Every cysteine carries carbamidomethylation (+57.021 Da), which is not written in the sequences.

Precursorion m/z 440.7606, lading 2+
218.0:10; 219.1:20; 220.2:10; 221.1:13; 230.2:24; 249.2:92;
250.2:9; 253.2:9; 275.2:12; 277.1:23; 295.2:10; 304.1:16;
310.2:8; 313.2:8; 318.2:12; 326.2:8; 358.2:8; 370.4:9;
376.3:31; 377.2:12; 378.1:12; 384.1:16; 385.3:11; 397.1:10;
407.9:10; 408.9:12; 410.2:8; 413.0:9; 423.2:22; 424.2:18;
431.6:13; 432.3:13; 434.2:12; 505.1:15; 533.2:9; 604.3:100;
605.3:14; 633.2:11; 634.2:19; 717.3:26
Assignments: 275.2 = y2 | 604.3 = y5 | 277.1 = b2 | 249.2 = a2 | 358.2 = b3-H2O or y3-H2O | 376.3 = y3 or b3 | 505.1 = y4 or b4 | 717.3 = y6 or b6-NH3 | 605.3 = y5+i
Best candidate: YIVETKK
Reliability: high
Chemical formula: C41H69N9O12 | Theoretical neutral mass: 879.5066 Da | Explained intensity: 46% | Bonds covered: 2 of 6 | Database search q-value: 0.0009 | Protein match: Stage III sporulation protein D (spoIIID, P15281) | Species: Bacillus subtilis | Measured neutral mass: 879.507 Da

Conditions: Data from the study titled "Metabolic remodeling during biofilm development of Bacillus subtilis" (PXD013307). The sample analysed here came from Bacillus subtilis subsp. subtilis NCIB 3610 = ATCC 6051 = DSM 10. Sample conditions: strain: NCIB 3610; material: pellicle biofilm cells; time: 28 h. Proteolysis was carried out with trypsin. Peptide fragmentation: HCD. Fragment m/z values are accurate only to about 0.5.